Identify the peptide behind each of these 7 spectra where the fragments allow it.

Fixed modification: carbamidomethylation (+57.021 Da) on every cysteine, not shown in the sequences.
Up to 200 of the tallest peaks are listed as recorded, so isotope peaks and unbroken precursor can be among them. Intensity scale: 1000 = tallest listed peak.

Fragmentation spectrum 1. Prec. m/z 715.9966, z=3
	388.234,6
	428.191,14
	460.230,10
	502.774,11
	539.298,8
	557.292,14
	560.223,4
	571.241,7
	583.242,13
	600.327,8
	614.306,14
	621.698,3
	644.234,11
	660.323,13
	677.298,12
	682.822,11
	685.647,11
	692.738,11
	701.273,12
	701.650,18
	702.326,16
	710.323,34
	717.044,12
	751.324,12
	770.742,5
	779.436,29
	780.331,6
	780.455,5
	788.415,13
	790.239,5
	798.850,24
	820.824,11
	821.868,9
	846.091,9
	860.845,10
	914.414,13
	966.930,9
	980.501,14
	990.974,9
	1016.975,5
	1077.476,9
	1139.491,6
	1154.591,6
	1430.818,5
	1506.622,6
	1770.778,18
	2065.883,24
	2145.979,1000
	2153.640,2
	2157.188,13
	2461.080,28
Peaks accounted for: -
ID: no confident match

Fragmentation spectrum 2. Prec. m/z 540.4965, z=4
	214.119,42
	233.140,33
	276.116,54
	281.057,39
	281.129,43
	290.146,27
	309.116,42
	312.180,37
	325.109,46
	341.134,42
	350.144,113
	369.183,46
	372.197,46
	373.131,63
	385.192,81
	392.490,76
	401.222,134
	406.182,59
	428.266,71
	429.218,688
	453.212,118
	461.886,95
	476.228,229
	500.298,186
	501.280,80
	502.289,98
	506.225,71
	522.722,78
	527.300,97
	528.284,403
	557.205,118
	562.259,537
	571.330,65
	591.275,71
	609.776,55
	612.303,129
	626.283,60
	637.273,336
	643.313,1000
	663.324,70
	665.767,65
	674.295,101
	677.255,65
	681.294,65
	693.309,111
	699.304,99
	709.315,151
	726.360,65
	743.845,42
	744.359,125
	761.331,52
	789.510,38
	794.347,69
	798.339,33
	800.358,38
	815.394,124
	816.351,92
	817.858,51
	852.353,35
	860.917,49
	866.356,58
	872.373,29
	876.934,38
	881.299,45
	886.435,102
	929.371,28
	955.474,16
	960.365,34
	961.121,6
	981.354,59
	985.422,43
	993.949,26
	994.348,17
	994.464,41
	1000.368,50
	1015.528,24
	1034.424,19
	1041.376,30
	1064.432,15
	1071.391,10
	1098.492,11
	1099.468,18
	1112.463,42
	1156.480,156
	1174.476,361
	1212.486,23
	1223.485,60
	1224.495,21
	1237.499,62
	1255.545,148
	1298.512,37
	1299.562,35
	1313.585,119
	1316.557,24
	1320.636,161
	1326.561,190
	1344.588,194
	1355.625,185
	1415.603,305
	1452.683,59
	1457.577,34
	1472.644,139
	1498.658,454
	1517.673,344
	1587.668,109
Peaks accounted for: -
ID: unassigned

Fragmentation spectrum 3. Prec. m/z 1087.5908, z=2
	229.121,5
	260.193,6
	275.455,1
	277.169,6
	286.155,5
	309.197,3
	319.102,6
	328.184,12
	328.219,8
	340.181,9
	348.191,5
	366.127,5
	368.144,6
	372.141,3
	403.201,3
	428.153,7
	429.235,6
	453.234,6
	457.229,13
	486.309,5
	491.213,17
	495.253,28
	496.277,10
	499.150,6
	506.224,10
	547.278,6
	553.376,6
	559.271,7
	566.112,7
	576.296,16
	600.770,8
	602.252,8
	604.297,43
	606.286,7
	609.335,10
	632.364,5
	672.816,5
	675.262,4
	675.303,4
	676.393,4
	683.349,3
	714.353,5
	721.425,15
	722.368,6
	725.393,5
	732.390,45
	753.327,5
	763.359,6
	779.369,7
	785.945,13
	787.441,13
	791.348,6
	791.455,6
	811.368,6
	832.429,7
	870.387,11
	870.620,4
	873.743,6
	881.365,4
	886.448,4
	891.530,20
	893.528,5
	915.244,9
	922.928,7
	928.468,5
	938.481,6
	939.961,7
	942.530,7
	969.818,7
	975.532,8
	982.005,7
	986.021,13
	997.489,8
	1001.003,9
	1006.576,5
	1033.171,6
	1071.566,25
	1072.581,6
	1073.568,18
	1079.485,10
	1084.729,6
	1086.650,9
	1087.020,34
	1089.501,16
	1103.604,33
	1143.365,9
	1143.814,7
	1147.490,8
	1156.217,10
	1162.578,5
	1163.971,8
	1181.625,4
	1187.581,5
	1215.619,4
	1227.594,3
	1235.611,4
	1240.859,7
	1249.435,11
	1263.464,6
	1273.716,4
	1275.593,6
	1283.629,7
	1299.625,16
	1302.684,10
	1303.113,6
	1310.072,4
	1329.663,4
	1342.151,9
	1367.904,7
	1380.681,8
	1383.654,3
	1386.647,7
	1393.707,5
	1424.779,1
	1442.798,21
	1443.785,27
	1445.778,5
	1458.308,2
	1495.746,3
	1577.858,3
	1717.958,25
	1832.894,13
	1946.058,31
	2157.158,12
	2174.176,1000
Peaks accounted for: -
ID: no confident match

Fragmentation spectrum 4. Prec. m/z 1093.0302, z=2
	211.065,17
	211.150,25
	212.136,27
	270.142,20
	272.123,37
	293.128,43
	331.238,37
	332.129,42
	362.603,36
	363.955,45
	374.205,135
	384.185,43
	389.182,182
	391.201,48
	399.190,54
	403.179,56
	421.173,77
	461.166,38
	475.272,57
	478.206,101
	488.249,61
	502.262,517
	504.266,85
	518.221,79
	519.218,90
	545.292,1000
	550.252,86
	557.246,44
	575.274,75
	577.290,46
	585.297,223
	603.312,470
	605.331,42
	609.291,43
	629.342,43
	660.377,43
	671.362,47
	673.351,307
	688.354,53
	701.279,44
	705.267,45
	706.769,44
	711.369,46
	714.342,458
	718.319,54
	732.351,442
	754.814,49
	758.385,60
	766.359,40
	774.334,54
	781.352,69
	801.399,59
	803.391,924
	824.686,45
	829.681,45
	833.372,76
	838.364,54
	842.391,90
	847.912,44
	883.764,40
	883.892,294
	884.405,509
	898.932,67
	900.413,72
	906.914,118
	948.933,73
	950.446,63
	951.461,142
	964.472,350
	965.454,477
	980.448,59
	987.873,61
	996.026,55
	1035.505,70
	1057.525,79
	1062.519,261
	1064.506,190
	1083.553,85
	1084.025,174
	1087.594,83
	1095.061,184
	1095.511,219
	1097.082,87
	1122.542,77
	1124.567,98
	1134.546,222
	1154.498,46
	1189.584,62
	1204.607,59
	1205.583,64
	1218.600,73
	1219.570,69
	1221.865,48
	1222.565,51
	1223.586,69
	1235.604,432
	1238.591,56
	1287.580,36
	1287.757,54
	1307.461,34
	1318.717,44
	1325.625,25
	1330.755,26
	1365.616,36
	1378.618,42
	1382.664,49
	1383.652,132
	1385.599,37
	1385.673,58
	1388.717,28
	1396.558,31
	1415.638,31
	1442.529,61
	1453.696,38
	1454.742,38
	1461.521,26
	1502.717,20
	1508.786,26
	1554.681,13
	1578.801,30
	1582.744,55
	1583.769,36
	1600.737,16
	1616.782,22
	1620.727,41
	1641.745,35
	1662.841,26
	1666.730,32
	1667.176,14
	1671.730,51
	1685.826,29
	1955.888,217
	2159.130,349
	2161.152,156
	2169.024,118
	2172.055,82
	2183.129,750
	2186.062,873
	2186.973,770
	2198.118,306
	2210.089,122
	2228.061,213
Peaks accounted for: -
ID: no confident match

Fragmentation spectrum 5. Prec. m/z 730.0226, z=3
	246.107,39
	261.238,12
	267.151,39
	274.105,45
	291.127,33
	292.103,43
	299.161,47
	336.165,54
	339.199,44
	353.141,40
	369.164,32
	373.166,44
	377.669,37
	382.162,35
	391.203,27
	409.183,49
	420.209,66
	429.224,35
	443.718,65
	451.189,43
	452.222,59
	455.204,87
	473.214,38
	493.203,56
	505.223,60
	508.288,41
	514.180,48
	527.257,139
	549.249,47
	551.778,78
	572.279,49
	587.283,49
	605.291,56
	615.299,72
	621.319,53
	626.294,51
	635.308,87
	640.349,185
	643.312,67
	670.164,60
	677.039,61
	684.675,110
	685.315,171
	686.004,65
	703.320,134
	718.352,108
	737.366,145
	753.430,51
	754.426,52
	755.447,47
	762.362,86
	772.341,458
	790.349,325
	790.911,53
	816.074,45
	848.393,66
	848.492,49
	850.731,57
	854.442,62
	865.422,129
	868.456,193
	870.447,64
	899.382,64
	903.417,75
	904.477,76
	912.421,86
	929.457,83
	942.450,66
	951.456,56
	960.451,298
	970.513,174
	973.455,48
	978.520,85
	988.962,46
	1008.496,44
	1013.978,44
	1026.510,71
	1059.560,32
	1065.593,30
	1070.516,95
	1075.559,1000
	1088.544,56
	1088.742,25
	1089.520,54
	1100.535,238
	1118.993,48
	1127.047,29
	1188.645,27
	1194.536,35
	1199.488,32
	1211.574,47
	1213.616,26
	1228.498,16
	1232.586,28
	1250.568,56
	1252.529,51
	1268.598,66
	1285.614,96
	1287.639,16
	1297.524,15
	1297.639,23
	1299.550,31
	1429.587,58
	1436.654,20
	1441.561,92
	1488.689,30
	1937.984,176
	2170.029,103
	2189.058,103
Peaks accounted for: -
ID: not identified

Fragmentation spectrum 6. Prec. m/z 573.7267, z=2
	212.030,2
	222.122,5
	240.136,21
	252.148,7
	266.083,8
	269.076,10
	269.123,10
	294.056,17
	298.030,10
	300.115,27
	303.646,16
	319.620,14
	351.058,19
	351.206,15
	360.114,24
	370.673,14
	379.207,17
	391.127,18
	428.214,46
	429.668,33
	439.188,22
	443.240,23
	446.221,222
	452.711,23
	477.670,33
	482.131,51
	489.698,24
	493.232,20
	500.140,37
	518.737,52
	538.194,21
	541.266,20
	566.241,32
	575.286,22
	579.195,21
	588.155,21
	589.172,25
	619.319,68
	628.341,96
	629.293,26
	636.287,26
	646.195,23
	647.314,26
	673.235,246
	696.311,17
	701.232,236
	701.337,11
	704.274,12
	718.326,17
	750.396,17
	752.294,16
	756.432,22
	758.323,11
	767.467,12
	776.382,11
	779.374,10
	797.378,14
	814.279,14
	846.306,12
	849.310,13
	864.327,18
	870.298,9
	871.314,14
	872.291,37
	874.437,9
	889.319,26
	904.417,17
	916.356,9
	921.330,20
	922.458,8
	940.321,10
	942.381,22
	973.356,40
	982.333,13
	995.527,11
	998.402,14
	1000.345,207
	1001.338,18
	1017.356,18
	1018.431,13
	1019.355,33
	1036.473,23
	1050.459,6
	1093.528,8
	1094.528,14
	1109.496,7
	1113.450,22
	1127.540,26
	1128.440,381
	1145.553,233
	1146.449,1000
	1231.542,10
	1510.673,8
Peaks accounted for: -
ID: unassigned

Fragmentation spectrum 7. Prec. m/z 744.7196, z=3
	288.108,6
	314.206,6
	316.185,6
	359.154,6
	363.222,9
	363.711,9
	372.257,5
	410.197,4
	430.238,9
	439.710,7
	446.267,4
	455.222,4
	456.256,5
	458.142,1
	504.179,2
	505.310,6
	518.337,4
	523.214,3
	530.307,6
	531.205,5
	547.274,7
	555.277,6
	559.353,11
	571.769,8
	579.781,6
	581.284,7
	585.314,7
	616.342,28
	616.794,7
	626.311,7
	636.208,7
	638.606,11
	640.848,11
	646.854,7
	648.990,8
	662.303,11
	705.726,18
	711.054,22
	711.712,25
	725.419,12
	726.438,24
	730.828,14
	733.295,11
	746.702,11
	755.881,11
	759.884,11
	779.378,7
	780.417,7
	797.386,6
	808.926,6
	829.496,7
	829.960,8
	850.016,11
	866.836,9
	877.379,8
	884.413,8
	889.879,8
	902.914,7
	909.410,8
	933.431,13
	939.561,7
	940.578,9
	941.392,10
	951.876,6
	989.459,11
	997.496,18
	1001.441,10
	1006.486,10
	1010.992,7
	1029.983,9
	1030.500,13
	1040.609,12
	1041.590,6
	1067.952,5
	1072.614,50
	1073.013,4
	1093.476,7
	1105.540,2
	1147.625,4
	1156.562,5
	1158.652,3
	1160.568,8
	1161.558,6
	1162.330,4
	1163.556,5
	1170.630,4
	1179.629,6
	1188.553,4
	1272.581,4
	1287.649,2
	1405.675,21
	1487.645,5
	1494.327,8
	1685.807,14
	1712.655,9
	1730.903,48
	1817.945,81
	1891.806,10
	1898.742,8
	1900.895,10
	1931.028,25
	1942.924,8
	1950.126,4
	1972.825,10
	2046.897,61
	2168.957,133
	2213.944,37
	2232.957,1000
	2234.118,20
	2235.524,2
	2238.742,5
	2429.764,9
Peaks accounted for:
1072.614 → y10
616.342 → y6
997.496 → b9
430.238 → y4
571.769 → b10-H2O 2+
1160.568 → b10
646.854 → y12 2+
808.926 → b14 2+
ID: GLCRPENIGYPFLVSVPASR
Chance of being right: 60%
Runners-up: n/a

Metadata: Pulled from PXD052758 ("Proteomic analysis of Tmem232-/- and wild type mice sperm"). Organism(s): Mus musculus. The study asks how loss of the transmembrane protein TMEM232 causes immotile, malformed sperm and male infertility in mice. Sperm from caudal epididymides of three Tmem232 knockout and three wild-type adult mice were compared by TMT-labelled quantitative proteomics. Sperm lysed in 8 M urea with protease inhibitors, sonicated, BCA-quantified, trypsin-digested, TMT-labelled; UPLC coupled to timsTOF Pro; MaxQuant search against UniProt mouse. Digestion of the proteins employed trypsin. Spectrometer: timsTOF Pro. Peaks come from MaxQuant's processed lists, in which most multiply charged fragments are given as 1+.